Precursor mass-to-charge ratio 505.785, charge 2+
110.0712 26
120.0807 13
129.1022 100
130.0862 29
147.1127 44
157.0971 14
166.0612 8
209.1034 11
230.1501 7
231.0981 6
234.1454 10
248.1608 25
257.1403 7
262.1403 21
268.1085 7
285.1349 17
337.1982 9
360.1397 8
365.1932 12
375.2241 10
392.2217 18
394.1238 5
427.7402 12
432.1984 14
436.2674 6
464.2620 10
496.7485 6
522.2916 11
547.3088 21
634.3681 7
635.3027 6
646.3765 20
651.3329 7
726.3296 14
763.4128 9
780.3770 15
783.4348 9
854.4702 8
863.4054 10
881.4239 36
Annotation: {"y1": 147.1127, "y2": 248.1608, "y5": 547.3088, "y6": 646.3765, "y7": 783.4348, "y7 2+": 392.2217, "y8": 854.4702, "y8 2+": 427.7402, "b2": 157.0971, "b4": 365.1932, "b5": 464.2620, "b7": 634.3681, "b8": 763.4128, "y1-NH3": 130.0862, "y2-H2O": 230.1501, "a2": 129.1022, "a4": 337.1982, "a5": 436.2674, "internal AH": 209.1034, "internal ET": 231.0981, "immonium H": 110.0712}
Likeliest peptide: GVAHVGLETK
Probability: 0.99
PTMs: none
Elemental formula: C44H75N13O14
Stretches of unproven order: G1-V2, G6-L7
Apparently also in the isolation window: KTEEFLDK (2+), giving y2 262.1403, y3 375.2241, y4 522.2916, b5 635.3027, y5 651.3329, y6 780.3770, y7 881.4239

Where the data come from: Proteins were subjected to digestion with trypsin. Fragmentation was carried out by HCD, with Orbitrap Exploris 480 as the instrument.